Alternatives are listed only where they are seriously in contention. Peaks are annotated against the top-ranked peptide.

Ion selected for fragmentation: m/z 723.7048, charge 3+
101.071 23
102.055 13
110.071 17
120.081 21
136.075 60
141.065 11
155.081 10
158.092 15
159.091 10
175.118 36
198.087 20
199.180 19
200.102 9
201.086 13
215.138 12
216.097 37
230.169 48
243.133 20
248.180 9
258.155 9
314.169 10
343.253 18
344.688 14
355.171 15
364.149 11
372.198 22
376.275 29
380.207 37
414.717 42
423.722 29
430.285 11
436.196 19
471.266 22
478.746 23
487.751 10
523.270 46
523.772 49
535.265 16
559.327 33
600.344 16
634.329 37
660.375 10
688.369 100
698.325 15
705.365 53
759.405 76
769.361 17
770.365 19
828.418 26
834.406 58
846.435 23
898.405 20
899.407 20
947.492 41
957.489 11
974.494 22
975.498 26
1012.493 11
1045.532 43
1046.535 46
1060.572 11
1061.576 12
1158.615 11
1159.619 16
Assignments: 688.369 is b4; 759.405 is b5; 136.075 is imm Y; 834.406 is y7-CH4SO; 705.365 is y6-CH4SO; 230.169 is whole tag; 1046.535 is b8 isotope; 1045.532 is b8; 947.492 is y8-CH4SO; 634.329 is y5-CH4SO; 175.118 is y1; 559.327 is b3; 975.498 is b7 isotope; 846.435 is b6; 101.071 is imm Q; 471.266 is y4-CH4SO; 372.198 is y3-CH4SO; 974.494 is b7; 899.407 is y7 isotope; 898.405 is y7; 436.196 is y3; 343.253 is b1; 769.361 is y6; 535.265 is y4; 1159.619 is b9 isotope; 158.092 is y1-NH3; 698.325 is y5; 102.055 is imm E; 1061.576 is y9-CH4SO isotope; 430.285 is b2; 1060.572 is y9-CH4SO; 1158.615 is b9; 364.149 is int. EAY; 314.169 is int. IEA; 660.375 is a4; 258.155 is y2-CH4SO
Sequence: [TMT6plex]-LSEEASQALIEAYVNM[Oxidation]R
Probability: 99%
Mods: a TMT 6/10/11-plex tag on the N-terminus and oxidation on M16 | Monoisotopic mass: 2168.0986 Da | Cleavages seen: 15 of 16 | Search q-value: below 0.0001 | Order taken from the database: N15-M16

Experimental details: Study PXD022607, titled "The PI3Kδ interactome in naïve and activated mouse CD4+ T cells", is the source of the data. Derived from Mus musculus. The sample: material: CD4+ T cell blasts; extract: streptavidin affinity purification; mixed: p110δ-AviTag vs control pull-down, unstimulated vs TCR-stimulated. Protein digestion was performed with trypsin. Data were collected with HCD fragmentation on Q Exactive Plus.